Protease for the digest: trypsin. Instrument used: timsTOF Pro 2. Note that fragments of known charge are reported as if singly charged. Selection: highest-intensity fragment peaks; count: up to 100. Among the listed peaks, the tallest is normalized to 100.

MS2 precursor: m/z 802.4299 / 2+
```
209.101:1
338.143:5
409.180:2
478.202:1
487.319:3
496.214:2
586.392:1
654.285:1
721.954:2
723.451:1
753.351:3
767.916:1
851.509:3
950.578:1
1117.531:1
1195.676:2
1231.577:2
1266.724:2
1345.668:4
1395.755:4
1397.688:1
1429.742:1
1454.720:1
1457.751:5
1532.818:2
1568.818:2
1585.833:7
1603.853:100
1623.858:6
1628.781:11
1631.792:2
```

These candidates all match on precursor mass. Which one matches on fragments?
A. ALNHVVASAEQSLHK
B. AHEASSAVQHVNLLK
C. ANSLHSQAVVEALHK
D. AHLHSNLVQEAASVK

The answer is B, AHEASSAVQHVNLLK.

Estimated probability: 0.99
Identified fragments:
b2: 209.101
b3: 338.143
b4: 409.180
b5-18: 478.202
y4: 487.319
b5: 496.214
y5: 586.392
b7: 654.285
y6: 723.451
b8: 753.351
y7: 851.509
y8: 950.578
b11: 1117.531
y11: 1195.676
b12: 1231.577
y12: 1266.724
y13: 1395.755
a14: 1429.742
b14: 1457.751
y14: 1532.818
precursor: 1603.853